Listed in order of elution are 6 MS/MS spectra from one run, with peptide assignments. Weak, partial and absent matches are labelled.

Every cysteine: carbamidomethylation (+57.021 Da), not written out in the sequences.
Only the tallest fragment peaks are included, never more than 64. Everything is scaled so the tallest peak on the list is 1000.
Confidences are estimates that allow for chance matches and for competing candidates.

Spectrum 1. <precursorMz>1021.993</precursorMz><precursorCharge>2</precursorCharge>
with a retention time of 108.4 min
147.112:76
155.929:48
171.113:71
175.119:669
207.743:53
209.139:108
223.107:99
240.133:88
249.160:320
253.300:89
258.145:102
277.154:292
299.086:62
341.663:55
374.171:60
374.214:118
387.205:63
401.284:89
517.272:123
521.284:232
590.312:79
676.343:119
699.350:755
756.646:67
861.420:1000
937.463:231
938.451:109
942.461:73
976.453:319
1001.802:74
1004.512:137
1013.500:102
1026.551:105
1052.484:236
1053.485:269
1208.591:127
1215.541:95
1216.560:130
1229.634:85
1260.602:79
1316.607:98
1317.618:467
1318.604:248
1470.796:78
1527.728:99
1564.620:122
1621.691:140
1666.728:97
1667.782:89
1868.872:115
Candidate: LYVDSFGGNIDPQDFAQR picked at isotope +1, 90%
Modified residues: none; Calculated mass: 2040.9541 Da; Species: Nematostella vectensis
Fragment assignments:
mz,ion
175.12,y1
249.16,a2
277.15,b2
374.21,y3
521.28,y4
861.42,y7
976.45,y8
1260.60,y11
1317.62,y12
1666.73,y15

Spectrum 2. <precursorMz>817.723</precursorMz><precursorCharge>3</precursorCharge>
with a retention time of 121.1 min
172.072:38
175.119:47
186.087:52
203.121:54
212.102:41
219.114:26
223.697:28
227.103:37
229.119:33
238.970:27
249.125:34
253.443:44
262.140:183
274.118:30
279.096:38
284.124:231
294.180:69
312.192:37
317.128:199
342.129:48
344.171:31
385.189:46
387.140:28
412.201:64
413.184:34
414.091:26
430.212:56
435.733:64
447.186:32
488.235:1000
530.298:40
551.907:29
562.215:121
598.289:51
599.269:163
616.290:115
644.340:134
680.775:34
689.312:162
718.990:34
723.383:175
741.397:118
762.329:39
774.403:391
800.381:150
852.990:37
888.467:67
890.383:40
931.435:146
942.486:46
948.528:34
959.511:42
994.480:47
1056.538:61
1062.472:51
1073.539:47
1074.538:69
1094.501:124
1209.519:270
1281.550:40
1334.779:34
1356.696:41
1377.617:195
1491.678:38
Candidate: QGMLPLTFANPADYDSIQPEDK picked at isotope +1, 98%
Modified residues: none; Calculated mass: 2449.1471 Da; Species: Nematostella vectensis
Fragment assignments:
mz,ion
186.09,b2
212.10,internal NP
219.11,internal FA
227.10,internal PE
249.13,internal TF
262.14,y2
279.10,internal DY
284.12,internal PAD
294.18,internal PLT-18
312.19,internal PLT
317.13,b3
342.13,internal PED
412.20,b4-18
413.18,b4-17
430.21,b4
447.19,internal PADY
488.24,y4
530.30,internal PLTFA
562.22,internal PADYD
598.29,y5-18
599.27,y5-17
616.29,y5
644.34,internal PLTFAN
689.31,y12^2
723.38,b7-18
741.40,b7
888.47,b8
931.44,y8
1073.54,b10
1074.54,b10 iso1
1094.50,y9
1209.52,y10
1377.62,y12

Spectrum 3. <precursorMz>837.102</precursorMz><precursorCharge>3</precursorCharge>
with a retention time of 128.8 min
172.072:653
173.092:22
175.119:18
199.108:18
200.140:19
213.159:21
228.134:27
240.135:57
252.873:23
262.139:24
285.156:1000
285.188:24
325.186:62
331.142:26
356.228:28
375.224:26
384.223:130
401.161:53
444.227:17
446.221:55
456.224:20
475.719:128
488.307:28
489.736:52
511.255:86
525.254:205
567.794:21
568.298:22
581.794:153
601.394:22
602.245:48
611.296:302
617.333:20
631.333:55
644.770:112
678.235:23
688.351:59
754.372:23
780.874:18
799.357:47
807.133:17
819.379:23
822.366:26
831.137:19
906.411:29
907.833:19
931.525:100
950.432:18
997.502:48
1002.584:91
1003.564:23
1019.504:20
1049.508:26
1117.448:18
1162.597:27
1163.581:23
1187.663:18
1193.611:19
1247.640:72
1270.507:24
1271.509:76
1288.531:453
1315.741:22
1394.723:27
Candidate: LNLNNHKDVTPEILEEVAAEMK picked at isotope +2, 60%
Fragment assignments:
mz,ion
200.14,a2
228.13,b2
688.35,b12^2
906.41,y8
1019.50,y9

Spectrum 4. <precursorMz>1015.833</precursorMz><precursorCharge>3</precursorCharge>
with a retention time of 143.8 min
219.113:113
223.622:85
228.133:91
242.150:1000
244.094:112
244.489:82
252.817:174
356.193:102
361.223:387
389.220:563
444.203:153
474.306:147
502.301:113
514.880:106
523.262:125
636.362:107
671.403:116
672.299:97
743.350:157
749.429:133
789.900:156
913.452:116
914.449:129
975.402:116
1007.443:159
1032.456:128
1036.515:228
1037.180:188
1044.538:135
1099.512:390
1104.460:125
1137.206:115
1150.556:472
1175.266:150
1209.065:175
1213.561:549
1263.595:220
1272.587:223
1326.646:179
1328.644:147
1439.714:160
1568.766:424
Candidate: GIAFIQDPDGYWIEILNGEGIADICHK picked at isotope +1, 90%
Modified residues: only the fixed ones; Calculated mass: 3043.4750 Da; Species: Nematostella vectensis
Fragment assignments:
mz,ion
219.11,internal AF
228.13,internal LN
242.15,b3
244.09,internal QD
361.22,a4
389.22,b4
444.20,y3
474.31,a5
502.30,b5
743.35,y6
913.45,y8
914.45,y8 iso1
1099.51,y10
1150.56,y20^2
1213.56,y11
1263.60,y22-17^2
1326.65,y12
1328.64,y23^2
1439.71,y13
1568.77,y14

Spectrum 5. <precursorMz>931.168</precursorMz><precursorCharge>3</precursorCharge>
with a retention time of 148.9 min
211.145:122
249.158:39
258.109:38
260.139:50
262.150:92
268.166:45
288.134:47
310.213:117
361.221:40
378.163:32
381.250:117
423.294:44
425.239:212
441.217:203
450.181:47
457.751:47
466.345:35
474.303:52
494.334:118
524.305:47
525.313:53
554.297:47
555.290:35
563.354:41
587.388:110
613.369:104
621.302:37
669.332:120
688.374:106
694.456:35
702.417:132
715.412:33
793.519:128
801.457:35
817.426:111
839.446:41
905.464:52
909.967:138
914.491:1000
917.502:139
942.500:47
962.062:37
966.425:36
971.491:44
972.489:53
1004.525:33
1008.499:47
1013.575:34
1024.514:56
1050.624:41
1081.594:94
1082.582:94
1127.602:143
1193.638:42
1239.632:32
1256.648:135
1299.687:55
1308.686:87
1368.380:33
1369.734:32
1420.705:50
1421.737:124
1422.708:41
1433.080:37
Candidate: APVLISLVAGEAADNLENVPDDIIVSR picked at isotope +1, 98%
Modified residues: none; Calculated mass: 2789.4811 Da; Species: Nematostella vectensis
Fragment assignments:
mz,ion
258.11,internal AGE
262.15,y2
268.17,b3
310.21,internal PVL
361.22,y3
381.25,b4
423.29,internal PVLI
457.75,y8^2
474.30,y4
494.33,b5
563.35,b6-18
587.39,y5
694.46,b7
702.42,y6
793.52,b8
914.49,y8
1013.58,y9
1050.62,b11
1127.60,y10
1239.63,y11-17
1256.65,y11
1369.73,y12

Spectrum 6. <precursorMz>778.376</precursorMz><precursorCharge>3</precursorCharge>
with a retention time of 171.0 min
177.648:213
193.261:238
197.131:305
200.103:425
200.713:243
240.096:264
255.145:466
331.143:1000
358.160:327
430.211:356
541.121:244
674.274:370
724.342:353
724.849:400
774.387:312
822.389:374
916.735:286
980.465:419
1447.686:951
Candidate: (+43.01)-VGMVDEIVPLGEASAAAMAAMEK, 40%
Fragment assignments:
mz,ion
200.10,b2
331.14,b3
358.16,internal DEI
430.21,b4
674.27,b6
724.34,y15^2
724.85,y15^2 iso1
822.39,y8
980.47,y10
1447.69,y15

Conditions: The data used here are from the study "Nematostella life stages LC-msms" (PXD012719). The material is from Nematostella vectensis. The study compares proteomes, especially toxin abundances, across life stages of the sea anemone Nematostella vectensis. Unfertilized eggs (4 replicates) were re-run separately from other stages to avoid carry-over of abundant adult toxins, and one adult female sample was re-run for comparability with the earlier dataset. The digest was prepared with trypsin. Instrument: Q Exactive, HCD.